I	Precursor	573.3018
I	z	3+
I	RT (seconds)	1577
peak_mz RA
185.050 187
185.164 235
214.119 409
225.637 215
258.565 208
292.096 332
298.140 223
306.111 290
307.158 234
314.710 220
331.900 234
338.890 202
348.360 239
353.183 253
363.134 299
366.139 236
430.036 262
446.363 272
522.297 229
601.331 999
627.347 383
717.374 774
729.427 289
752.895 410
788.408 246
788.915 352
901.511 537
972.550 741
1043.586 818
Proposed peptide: AAAAM[+31.9898]QVAAATKPAQSAK
Confidence: 35%
Fragment assignments: 601.331 y6; 1043.586 y11; 717.374 y14(2+); 972.550 y10; 901.511 y9; 752.895 y15(2+); 214.119 b3; 627.347 y13-NH3(2+); 788.915 y16(2+) 13C; 292.096 int(M[+31.9898]Q); 363.134 int(AM[+31.9898]Q); 306.111 int(AAM[+31.9898]); 729.427 y7; 788.408 y16(2+); 522.297 y11(2+)

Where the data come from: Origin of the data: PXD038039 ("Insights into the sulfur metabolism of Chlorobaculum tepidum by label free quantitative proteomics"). The sample was taken from Chlorobaculum tepidum TLS. Lysis in S-TRAP buffer, TCEP/IAA, S-TRAP digestion, C18 desalting; nanoLC (C18, 45 min gradient for globules, 180 min for cells) on Orbitrap Fusion Lumos, DDA, HCD. Experimental condition: material: extracellular sulfur globules; time: 40 hours post incubation. The protease used was trypsin. Spectra were acquired by HCD fragmentation.